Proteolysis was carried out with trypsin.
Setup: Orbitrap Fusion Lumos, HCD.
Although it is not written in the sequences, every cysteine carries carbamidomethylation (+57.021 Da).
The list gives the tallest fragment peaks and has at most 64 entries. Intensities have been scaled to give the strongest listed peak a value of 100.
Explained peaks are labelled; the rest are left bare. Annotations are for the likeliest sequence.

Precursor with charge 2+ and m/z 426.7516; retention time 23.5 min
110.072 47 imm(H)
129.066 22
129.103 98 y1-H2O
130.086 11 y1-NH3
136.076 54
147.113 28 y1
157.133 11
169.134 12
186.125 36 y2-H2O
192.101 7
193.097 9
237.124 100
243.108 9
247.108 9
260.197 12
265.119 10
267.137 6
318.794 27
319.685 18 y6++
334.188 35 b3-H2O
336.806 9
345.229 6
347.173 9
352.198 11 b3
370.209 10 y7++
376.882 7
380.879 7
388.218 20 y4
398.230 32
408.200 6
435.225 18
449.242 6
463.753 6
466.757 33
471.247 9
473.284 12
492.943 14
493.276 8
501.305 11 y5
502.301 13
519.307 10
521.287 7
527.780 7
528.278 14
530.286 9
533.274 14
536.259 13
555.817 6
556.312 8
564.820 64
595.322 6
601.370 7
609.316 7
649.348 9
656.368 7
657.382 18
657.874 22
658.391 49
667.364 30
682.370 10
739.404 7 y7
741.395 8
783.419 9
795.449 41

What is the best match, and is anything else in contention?
LTHIPSGK
Match probability: 99%
Close rivals: nothing close

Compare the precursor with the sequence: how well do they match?
Taking 426.7505 as the calculated m/z, the error equals +2.5 ppm.

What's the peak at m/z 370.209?
The peak at m/z 370.209 is y7++: the last 7 residues (THIPSGK), charge 2+.

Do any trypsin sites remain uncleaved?
No missed cleavages.